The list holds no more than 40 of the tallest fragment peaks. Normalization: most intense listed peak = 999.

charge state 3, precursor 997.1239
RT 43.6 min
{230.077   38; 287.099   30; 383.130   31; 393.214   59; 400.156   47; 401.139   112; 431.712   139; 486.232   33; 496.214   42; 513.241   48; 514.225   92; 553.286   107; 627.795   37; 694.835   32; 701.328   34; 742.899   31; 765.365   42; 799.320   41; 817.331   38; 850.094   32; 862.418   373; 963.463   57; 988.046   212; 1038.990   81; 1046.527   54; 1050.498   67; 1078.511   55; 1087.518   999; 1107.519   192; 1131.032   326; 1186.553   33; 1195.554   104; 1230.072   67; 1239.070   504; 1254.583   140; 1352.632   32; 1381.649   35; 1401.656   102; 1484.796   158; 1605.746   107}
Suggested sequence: NNGNISESPPSSSIGFFFGSTPPDSHGPR
Chance of being right: 99%
Modifications: none | Chemical formula: C130H189N37O45 | Calculated mass: 2988.3638 Da | Mass error: -4.7 ppm | Backbone bonds with an ion: 16 of 28 | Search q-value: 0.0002 | Measured neutral mass: 2988.350 Da | Order taken from the database: N1-G3, P10-I14, G15-F16, P23-D24, S25-R29
Peak annotations: 553.286 y5 | 765.365 y7 | 862.418 y8 | 431.712 y8²⁺ | 963.463 y9 | 1050.498 y10 | 1107.519 y11 | 1254.583 y12 | 627.795 y12²⁺ | 1401.656 y13 | 701.328 y13²⁺ | 1605.746 y15 | 1038.990 y20²⁺ | 1087.518 y21²⁺ | 1131.032 y22²⁺ | 1195.554 y23²⁺ | 1239.070 y24²⁺ | 1352.632 y26²⁺ | 400.156 b4 | 513.241 b5 | 1078.511 y21-H2O²⁺ | 1186.553 y23-H2O²⁺ | 1230.072 y24-H2O²⁺ | 383.130 b4-NH3 | 496.214 b5-NH3 | 799.320 b8-NH3

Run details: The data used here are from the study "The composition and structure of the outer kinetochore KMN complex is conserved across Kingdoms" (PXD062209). The sample originates from Arabidopsis thaliana. Arabidopsis cell cultures expressing GSrhino-tagged baits; GSrhino affinity pull-down, on-bead tryptic digestion; LC-MS/MS on Q Exactive; NSAF-based filtering against a control AP-MS dataset. Experimental condition: material: cell suspension culture; extract: GSrhino affinity purification, on-bead digest. The digestion used trypsin. Source instrument: Q Exactive.